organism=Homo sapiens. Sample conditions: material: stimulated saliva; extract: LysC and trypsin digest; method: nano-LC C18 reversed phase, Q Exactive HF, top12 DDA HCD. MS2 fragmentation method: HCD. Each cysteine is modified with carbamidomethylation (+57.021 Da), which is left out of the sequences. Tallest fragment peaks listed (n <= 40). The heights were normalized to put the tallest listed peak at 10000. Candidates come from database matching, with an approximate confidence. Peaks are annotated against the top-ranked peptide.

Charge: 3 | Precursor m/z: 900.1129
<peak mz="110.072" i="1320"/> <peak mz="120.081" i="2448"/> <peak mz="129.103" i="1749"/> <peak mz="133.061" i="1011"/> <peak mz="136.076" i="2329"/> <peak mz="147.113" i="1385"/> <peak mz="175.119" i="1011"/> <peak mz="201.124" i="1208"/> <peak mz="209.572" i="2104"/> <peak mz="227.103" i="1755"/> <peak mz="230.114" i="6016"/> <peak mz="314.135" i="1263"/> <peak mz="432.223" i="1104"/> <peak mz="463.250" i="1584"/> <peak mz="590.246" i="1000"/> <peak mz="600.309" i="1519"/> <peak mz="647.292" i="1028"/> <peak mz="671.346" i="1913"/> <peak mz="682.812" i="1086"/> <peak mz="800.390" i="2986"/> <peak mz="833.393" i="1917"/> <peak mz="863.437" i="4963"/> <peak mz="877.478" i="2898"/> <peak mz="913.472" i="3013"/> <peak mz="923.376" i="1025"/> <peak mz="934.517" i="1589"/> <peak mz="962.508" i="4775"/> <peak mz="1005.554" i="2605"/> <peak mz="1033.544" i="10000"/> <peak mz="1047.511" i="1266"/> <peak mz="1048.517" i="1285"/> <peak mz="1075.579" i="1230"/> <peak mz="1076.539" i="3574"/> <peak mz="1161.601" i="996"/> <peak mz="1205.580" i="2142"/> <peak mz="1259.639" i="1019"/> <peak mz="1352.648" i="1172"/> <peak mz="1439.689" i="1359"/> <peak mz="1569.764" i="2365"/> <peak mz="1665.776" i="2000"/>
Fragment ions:
110.072,imm H
120.081,imm F
129.103,y1-H2O
136.076,imm Y
147.113,y1
201.124,SL internal
227.103,PE internal
314.135,PES internal
432.223,b8 2+
463.250,y5
590.246,PESFE internal
600.309,y6
671.346,y7
800.390,y8
833.393,y15 2+
863.437,b8
913.472,y9
934.517,a9
962.508,b9
1005.554,a10
1033.544,b10
1076.539,y10
1205.580,y11
1259.639,b12
1352.648,y12
1439.689,y13
1665.776,y15
Peptide call: RSLYQSAGVAPESFEYIEAHGTGTK (confident)
Modifications: none | Elemental formula: C119H180N32O40 | Calculated mass: 2697.3035 Da | Precursor error: +5.0 ppm | Share of listed intensity explained: 73% | Cleavages seen: 13 of 24 | Source protein: Fatty acid synthase (FASN, P49327) | Residues: 274-298 | Species: Homo sapiens | Measured neutral mass: 2697.317 Da